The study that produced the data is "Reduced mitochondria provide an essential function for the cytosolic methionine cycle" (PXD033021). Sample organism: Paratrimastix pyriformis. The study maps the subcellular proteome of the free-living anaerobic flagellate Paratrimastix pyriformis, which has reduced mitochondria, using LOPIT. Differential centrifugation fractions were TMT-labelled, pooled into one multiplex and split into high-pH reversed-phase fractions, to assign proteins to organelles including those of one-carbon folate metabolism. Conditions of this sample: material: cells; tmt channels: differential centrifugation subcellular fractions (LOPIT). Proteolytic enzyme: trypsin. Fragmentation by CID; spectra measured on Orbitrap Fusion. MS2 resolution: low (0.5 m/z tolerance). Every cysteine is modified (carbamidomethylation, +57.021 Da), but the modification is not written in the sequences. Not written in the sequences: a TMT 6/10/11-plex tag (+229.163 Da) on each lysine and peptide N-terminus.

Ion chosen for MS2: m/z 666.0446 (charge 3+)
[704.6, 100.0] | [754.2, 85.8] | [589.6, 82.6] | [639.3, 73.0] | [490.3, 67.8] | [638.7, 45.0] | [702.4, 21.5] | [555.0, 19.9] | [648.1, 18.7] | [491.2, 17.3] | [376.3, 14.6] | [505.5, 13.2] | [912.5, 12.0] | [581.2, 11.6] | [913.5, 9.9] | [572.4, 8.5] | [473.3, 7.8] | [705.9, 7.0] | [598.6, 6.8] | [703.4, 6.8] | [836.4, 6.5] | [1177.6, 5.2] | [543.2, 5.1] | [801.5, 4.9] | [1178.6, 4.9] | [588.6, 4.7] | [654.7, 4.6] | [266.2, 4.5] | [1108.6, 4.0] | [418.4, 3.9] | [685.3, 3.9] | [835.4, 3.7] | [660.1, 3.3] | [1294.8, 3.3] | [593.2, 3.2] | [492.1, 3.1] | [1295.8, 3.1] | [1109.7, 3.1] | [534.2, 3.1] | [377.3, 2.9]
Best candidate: EYAFGDPVSVLVNK
Estimated probability: 99%
PTMs: only the fixed ones; Molecular formula: C87[13C]8H148N18[15N]2O26; Monoisotopic mass: 1995.1083 Da; Precursor error: +1.9 ppm; Explained intensity: 79%; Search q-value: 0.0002; Protein: Transmembrane 9 superfamily member (PAPYR_2327, A0ABQ8UQ47); Organism: Paratrimastix pyriformis; Order not fixed by the main ion series: E1-A3, F4-D6
Fragment annotation: b11(2+) = 704.6, b12(2+) = 754.2, y3 or b9-H2O(2+) = 589.6, y2 = 490.3, b10-H2O(2+) = 638.7, y4 or y11(2+) = 702.4, b8(2+) = 555.0, b10(2+) = 648.1, y2 M+1 = 491.2, y1 = 376.3, b7(2+) = 505.5, b6 = 912.5, y3-NH3 = 572.4, y2-NH3 = 473.3, b9(2+) = 598.6, b9-H2O = 1177.6, y8(2+) = 543.2, y5 = 801.5, b9-H2O M+1 = 1178.6, b8 = 1108.6, prec-H2O(3+) = 660.1, b10 = 1294.8, b3 = 593.2, b10 M+1 = 1295.8, b8 M+1 = 1109.7, y1 M+1 = 377.3